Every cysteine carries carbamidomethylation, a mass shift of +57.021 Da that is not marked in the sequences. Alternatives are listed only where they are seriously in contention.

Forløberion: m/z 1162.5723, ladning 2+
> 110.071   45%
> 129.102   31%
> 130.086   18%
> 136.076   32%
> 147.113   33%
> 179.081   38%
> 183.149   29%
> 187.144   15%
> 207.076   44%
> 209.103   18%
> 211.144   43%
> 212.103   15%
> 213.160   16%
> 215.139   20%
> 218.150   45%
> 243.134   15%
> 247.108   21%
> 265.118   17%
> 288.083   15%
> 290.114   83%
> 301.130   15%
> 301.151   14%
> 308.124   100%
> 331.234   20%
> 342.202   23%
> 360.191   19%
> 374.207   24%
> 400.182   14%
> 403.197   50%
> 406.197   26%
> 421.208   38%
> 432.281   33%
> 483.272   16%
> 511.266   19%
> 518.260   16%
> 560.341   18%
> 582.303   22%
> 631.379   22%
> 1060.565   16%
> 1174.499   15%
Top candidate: (carb)-YTLPLYHAMMGGSEVAQTLAK (confident)
Elemental formula: C103H162N26O31S2 | Calculated mass: 2323.1341 Da | Intensity explained: 81% | Bond coverage: 11 of 20 | Taxon: Homo sapiens | Measured neutral mass: 2323.130 Da
Marked peaks: 110.071 immonium H | 129.102 y1-H2O | 130.086 y1-NH3 | 136.076 immonium Y | 147.113 y1 | 179.081 a1 | 183.149 internal LP-CO | 187.144 internal TL-CO | 207.076 b1 | 209.103 internal HA | 211.144 internal LP | 215.139 internal TL | 218.150 y2 | 290.114 b2-H2O | 301.130 internal YH | 301.151 internal AQT | 308.124 b2 | 331.234 y3 | 374.207 internal PLY | 403.197 b3-H2O | 421.208 b3 | 432.281 y4 | 511.266 internal PLYH | 518.260 b4 | 560.341 y5 | 582.303 internal PLYHA | 631.379 y6 | 1060.565 y11

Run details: The biological material was derived from Homo sapiens. Sample conditions: clinical group: histologically normal; time: adult; material: monocytes; extract: basic reversed-phase peptide fractionation; method: basic reversed-phase fractionation, LTQ Orbitrap Velos; fraction: 02. Cleavage enzyme: trypsin. Note that fragmentation was by HCD.